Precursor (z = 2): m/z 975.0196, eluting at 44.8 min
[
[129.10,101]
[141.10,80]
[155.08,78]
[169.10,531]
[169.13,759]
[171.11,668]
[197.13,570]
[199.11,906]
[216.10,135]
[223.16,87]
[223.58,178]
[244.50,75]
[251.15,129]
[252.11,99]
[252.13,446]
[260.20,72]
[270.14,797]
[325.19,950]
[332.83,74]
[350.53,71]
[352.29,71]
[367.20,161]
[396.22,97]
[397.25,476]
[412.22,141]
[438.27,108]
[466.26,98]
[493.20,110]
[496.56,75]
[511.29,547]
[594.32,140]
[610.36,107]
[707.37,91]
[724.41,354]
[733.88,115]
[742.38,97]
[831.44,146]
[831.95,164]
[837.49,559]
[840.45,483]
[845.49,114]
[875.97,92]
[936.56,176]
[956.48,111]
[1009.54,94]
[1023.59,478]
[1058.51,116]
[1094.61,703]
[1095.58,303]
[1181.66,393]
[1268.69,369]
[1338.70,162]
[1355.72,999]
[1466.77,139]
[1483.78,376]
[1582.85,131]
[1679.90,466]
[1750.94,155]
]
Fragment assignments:
ion	m/z
y2 +IK	260.20
y3 +H	397.25
y4 +N	511.29
y5 +V	610.36
y6 +N	724.41
y7 +L	837.49
y8 +V	936.56
y9 +S	1023.59
y11 +SA	1181.66
y12 +S	1268.69
y13 +S	1355.72
y14 +Q	1483.78
y15 +V	1582.85
y16 +P	1679.90
y16++	840.45
y17 +A	1750.94
y17++	875.97
b2 +TP	199.11
b3 +A	270.14
b4 +P	367.20
b5 +V	466.26
b6 +Q	594.32
y1-H2O	129.10
y13-NH3	1338.70
y14-NH3++	733.88
b3-H2O	252.13
a2	171.11
a5	438.27
int PA-CO	141.10
int PA	169.10
int PV-CO	169.13
int PV	197.13
int QS	216.10
int HI-CO	223.16
int HI	251.15
int NH	252.11
int PVQ	325.19
int APVQ	396.22
int PVQS	412.22
Top hit: TPAPVQSSSASVLNVNHIK (99%)
Molecular formula: C84H141N25O28 | Calculated mass: 1948.0378 Da | Matched intensity: 83% | Backbone bonds with an ion: 15 of 18 | Protein: Ankyrin repeat domain-containing protein 17 (Ankrd17, Q99NH0) | Observed mass: 1948.025 Da | Residues the ladder does not order: T1-P2, S9-A10, I18-K19

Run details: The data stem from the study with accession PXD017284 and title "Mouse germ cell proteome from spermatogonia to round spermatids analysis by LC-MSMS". The sample was prepared from Mus musculus. Conditions of this sample: material: male germ cells; fraction: fraction 4. Cleaved with trypsin. MS instrument: Q Exactive HF | fragmentation: HCD.